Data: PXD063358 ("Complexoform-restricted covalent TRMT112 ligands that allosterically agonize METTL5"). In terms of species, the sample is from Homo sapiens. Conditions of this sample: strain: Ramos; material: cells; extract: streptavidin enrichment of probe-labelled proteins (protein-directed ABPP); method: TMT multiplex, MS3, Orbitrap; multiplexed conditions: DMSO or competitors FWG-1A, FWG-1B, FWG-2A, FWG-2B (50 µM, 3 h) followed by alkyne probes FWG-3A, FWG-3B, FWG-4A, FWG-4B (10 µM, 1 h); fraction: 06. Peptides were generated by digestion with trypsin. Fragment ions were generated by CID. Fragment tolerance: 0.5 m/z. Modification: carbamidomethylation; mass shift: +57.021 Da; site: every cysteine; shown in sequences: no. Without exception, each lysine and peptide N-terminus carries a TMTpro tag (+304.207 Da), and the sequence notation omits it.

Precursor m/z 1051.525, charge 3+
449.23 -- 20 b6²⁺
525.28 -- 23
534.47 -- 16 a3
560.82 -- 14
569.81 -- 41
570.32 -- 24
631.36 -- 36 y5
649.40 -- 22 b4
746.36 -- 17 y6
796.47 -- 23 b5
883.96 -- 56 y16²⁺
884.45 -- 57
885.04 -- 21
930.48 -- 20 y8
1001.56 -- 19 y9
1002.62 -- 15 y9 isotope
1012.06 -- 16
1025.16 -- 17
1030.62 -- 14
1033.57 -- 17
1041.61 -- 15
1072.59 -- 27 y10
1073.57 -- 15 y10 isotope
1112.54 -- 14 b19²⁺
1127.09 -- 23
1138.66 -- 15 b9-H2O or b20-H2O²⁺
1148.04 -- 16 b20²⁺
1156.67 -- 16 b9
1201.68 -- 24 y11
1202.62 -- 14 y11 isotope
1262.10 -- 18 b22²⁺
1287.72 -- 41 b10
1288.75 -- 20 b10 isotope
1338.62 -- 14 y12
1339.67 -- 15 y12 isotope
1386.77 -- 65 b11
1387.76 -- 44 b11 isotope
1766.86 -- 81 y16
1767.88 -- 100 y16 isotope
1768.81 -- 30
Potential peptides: {"VSASFTSTAMVPETTHEAAAIDEDVLR": "high, 99%"}
Monoisotopic mass: 3151.5668 Da
Bond coverage: 14 of 26
Protein match: RING-type E3 ubiquitin-protein ligase PPIL2 (PPIL2, Q13356)
Organism: Homo sapiens
Precursor neutral mass: 3151.553 Da